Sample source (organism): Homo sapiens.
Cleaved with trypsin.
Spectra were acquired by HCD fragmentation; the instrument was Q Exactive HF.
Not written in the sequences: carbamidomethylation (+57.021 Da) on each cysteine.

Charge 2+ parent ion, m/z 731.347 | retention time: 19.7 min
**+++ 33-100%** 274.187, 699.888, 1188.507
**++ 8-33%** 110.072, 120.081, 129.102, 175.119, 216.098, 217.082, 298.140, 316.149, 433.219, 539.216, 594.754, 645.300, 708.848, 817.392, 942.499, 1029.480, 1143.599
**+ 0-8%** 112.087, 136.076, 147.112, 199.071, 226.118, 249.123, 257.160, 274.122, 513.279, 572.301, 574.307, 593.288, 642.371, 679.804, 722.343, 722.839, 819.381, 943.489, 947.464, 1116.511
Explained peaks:
y2	274.187
b10	1188.507
y1	175.119
b5	645.300
y7	817.392
y9	1029.480
imm. F	120.081
b3	433.219
b10^2+	594.754
imm. H	110.072
y10^2+	593.288
precursor-NH3^2+	722.839
imm. R-NH3	112.087
y2-NH3	257.160
a2	249.123
precursor-H2O^2+	722.343
Call: FERPDGSHFDVR
Conf.: 0.90
Other candidates: -
PTMs: none; Elemental formula: C64H92N20O20; Share of listed intensity explained: 55%; Backbone bonds with an ion: 5 of 11; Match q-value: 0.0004; Protein: Polymerase delta-interacting protein 2 (POLDIP2, Q9Y2S7); Species: Homo sapiens; Residues whose order the peaks leave open: F1-E2, P4-D5, G6-D10